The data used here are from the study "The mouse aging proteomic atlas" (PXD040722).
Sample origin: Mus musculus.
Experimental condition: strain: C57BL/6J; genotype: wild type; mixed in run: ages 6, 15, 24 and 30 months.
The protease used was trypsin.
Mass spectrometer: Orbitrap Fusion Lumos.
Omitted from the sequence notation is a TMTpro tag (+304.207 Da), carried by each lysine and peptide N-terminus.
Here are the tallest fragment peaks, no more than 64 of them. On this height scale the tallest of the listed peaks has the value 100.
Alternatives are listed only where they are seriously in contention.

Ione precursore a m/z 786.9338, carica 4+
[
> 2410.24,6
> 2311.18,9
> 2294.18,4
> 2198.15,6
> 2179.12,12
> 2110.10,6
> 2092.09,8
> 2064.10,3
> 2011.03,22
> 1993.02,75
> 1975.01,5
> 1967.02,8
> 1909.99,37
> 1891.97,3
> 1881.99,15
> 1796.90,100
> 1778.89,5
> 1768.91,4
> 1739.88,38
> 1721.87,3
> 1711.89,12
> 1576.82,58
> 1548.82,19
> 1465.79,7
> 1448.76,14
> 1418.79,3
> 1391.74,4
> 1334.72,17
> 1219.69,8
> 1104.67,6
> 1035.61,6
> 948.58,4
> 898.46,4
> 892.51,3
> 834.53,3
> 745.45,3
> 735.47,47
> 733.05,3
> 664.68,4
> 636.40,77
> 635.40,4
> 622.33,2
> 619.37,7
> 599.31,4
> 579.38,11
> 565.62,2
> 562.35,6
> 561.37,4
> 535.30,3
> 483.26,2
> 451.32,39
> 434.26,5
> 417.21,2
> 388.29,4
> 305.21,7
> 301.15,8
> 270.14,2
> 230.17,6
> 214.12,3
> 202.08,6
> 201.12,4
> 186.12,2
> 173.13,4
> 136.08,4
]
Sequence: ETHKDDGGQYGITVSNVVGQK 99%
Molecular formula: C118[13C]21H225N31[15N]6O44
Calculated mass: 3143.7033 Da
Precursor neutral mass: 3143.706 Da
Order taken from the database: H3-K4
What each peak is:
mz,ion
136.08,Imm-Y
173.13,int TV-CO
186.12,int NV-CO
201.12,int TV
202.08,int SN
214.12,int NV
301.15,int VSN
305.21,whole tag
434.26,b1
451.32,y1
535.30,b2
561.37,y2-H2O
562.35,y2-NH3
579.38,y2
619.37,y3-NH3
636.40,y3
733.05,b15+++
735.47,y4
834.53,y5
948.58,y6
1035.61,y7
1104.67,b4
1219.69,b5
1334.72,b6
1391.74,b7
1448.76,b8
1548.82,a9
1576.82,b9
1711.89,a10
1721.87,b10-H2O
1739.88,b10
1768.91,a11
1778.89,b11-H2O
1796.90,b11
1881.99,a12
1891.97,b12-H2O
1909.99,b12
1993.02,b13-H2O
2011.03,b13
2092.09,b14-H2O
2110.10,b14
2179.12,b15-H2O
2311.18,b16
2410.24,b17